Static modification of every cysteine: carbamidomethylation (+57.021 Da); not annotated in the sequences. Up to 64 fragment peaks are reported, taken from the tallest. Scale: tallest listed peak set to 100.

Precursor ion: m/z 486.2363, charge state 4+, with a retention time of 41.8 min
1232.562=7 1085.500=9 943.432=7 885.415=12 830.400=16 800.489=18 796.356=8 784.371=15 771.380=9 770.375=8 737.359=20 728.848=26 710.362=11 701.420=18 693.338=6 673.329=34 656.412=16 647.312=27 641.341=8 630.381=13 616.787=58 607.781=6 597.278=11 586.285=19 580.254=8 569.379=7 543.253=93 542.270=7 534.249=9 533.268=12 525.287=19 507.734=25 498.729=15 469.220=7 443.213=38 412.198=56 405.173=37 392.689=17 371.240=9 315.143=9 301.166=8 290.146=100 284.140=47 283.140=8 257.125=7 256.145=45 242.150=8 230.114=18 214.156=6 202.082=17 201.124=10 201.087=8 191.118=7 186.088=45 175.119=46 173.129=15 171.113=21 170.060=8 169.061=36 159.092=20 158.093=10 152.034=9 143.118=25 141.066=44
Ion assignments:
158.093	a2
159.092	W immonium
169.061	b2-NH3
175.119	y1
186.088	b2
201.087	int AE
214.156	int QL-CO
242.150	int QL
256.145	int PW-CO
283.140	b3
284.140	int PW
290.146	y2
315.143	int WQ
392.689	y6(2+)
405.173	y3
412.198	int PWQ
443.213	y7(2+)
469.220	b4
498.729	y8-H2O(2+)
507.734	y8(2+)
525.287	int PWQL
533.268	y4
534.249	y9-H2O(2+)
543.253	y9(2+)
580.254	b5-NH3
586.285	y14(3+)
597.278	b5
607.781	y10-H2O(2+)
616.787	y10(2+)
647.312	y5
673.329	y11(2+)
693.338	b6-NH3
710.362	b6
728.848	y12-NH3(2+)
737.359	y12(2+)
784.371	y6
830.400	y13(2+)
885.415	y7
1085.500	y9
1232.562	y10
Peptide call: ANPWQLFAETHNKN[+0.9840]DR
Probability: 99%
Other contenders: n/a
Molecular formula: C85H124N26O27; Calculated mass: 1940.9129 Da; Explained intensity: 76%; Bond coverage: 14 of 15; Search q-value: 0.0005; Observed mass: 1940.916 Da; Order not fixed by the main ion series: A1-N2

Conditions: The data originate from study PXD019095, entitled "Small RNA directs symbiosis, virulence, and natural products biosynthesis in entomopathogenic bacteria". Species of origin: Photorhabdus laumondii. Protein digestion was performed with trypsin. Spectra were acquired on Q Exactive.